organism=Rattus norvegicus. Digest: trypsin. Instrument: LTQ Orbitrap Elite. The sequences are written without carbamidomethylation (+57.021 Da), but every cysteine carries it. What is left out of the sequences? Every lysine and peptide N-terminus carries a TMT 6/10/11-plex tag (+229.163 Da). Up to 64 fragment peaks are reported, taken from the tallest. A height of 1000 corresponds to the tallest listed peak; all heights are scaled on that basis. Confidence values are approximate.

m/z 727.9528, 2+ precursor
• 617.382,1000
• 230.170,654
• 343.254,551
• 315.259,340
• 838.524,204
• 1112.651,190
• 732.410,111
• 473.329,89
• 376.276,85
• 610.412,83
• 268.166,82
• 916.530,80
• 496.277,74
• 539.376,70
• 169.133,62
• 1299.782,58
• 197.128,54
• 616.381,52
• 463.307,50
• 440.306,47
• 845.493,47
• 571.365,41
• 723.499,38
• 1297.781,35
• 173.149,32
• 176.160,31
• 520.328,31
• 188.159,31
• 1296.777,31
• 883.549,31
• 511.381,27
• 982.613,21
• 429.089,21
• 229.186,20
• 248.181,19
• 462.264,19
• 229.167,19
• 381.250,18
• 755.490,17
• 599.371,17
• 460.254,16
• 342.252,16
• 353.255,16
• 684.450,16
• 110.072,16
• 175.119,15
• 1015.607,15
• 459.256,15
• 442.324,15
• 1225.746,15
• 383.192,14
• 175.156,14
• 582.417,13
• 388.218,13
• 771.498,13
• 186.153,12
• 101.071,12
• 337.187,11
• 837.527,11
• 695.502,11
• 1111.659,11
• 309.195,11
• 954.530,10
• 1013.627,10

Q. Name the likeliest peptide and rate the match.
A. LPVALDPGSK - 0.99

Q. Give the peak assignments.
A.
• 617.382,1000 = y4
• 230.170,654 = intact tag
• 343.254,551 = b1
• 315.259,340 = a1
• 838.524,204 = b6
• 1112.651,190 = y9
• 732.410,111 = y5
• 473.329,89 = unknown
• 376.276,85 = y1
• 610.412,83 = b4
• 268.166,82 = internal PVA
• 916.530,80 = y7
• 496.277,74 = internal PVALD
• 539.376,70 = b3
• 169.133,62 = internal PV-CO
• 1299.782,58 = unknown
• 197.128,54 = internal PV
• 616.381,52 = unknown
• 463.307,50 = y2
• 440.306,47 = b2
• 845.493,47 = y6
• 571.365,41 = unknown
• 723.499,38 = b5
• 1297.781,35 = unknown
• 173.149,32 = unknown
• 176.160,31 = unknown
• 520.328,31 = y3
• 188.159,31 = unknown
• 1296.777,31 = unknown
• 883.549,31 = unknown
• 511.381,27 = a3
• 982.613,21 = unknown
• 429.089,21 = unknown
• 229.186,20 = unknown
• 248.181,19 = unknown
• 462.264,19 = unknown
• 229.167,19 = unknown
• 381.250,18 = internal PVAL
• 755.490,17 = unknown
• 599.371,17 = y4-H2O
• 460.254,16 = unknown
• 342.252,16 = unknown
• 353.255,16 = unknown
• 684.450,16 = unknown
• 110.072,16 = unknown
• 175.119,15 = unknown
• 1015.607,15 = y8
• 459.256,15 = unknown
• 442.324,15 = unknown
• 1225.746,15 = unknown
• 383.192,14 = internal LDPG
• 175.156,14 = unknown
• 582.417,13 = a4
• 388.218,13 = unknown
• 771.498,13 = unknown
• 186.153,12 = unknown
• 101.071,12 = unknown
• 337.187,11 = unknown
• 837.527,11 = unknown
• 695.502,11 = a5
• 1111.659,11 = unknown
• 309.195,11 = unknown
• 954.530,10 = unknown
• 1013.627,10 = unknown